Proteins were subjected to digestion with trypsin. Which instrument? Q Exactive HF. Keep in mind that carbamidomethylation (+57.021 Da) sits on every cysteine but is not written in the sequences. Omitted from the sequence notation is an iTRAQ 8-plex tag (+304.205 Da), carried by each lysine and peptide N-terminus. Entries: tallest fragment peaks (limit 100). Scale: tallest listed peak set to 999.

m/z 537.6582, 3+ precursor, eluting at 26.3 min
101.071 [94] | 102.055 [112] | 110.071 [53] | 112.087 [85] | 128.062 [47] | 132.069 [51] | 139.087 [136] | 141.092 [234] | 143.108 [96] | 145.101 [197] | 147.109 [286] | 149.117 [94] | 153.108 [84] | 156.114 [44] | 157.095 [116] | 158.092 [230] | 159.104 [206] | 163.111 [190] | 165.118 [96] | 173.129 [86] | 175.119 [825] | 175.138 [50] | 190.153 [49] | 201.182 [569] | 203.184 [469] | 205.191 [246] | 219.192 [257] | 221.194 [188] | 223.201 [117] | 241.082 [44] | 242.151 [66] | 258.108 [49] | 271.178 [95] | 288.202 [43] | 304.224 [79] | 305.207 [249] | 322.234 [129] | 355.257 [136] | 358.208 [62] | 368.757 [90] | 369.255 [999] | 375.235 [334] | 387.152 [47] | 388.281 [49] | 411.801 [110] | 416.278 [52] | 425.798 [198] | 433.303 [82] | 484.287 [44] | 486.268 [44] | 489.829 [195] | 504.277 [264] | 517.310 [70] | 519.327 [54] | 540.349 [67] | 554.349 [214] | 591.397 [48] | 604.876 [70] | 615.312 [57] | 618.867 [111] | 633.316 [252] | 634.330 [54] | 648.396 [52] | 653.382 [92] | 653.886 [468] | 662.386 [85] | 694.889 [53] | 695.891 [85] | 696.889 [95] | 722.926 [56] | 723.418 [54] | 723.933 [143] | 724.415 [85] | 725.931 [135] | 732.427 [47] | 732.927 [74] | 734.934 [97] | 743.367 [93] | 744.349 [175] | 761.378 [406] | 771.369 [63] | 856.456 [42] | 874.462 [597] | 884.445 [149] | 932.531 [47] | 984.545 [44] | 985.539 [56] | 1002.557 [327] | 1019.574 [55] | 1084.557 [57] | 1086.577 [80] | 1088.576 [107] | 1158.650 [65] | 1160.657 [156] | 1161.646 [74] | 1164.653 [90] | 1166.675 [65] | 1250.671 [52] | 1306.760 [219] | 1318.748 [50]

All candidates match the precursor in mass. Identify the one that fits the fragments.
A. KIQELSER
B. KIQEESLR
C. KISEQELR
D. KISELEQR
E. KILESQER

Option B, KIQEESLR.

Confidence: 99%
Peak assignments: 101.071 = imm Q; 102.055 = imm E; 112.087 = imm R-NH3; 158.092 = y1-NH3; 175.119 = y1; 242.151 = internal IQ; 258.108 = internal QE; 271.178 = y2-NH3; 288.202 = y2; 358.208 = y3-NH3; 369.255 = b1^2; 375.235 = y3; 387.152 = internal QEE; 425.798 = b2^2; 486.268 = y4-H2O; 489.829 = b3^2; 504.277 = y4; 554.349 = b4^2; 615.312 = y5-H2O; 618.867 = b5^2; 633.316 = y5; 653.382 = b6-H2O^2; 653.886 = b6-NH3^2; 662.386 = b6^2; 743.367 = y6-H2O; 744.349 = y6-NH3; 761.378 = y6; 856.456 = y7-H2O; 874.462 = y7; 1306.760 = b6-NH3